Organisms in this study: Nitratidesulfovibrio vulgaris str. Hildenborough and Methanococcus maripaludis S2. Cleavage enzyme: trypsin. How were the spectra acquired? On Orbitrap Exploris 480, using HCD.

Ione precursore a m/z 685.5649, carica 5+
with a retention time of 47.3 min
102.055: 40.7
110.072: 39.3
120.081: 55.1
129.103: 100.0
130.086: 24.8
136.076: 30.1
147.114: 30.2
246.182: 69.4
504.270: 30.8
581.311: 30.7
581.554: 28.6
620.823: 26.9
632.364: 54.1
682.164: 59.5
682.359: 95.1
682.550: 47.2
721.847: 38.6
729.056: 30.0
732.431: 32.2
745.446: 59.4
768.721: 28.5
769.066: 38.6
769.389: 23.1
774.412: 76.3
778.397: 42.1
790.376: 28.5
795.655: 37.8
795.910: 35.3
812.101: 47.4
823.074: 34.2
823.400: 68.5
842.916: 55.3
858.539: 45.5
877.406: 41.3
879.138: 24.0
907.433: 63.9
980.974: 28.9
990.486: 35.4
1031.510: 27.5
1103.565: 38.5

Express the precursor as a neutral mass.
A neutral mass of 3422.788 Da follows from (m/z − 1.00728) × 5.

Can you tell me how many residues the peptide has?
28 residues in total.

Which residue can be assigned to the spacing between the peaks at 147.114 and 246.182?
Difference 99.068, in line with valine (V) (residue mass 99.068).

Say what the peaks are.
  129.103 y1-H2O
  774.412 y19^3
  246.182 y2
  907.433 b15^2
  682.164 precursor-NH3^5
  745.446 y6
  842.916 b14^2
  120.081 imm F
  632.364 y5
  812.101 y20^3
  858.539 y7
  778.397 b13^2
  877.406 b7
  102.055 imm E
  110.072 imm H
  721.847 b12^2
  1103.565 b9
  990.486 b8
  823.074 b20^3
  732.431 y12^2
  504.270 y4
  147.114 y1
  136.076 imm Y
  980.974 b16^2
  768.721 b19^3
  790.376 b6
  1031.510 b17^2
  620.823 b10^2
  130.086 y1-NH3
  769.389 b13-H2O^2

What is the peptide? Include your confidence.
IRDEFESILHSDLEEFTKNYVLLKEEVK, firm, 99%

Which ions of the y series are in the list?
y1, y2, y4, y5, y6, y7, y12, y19 and y20.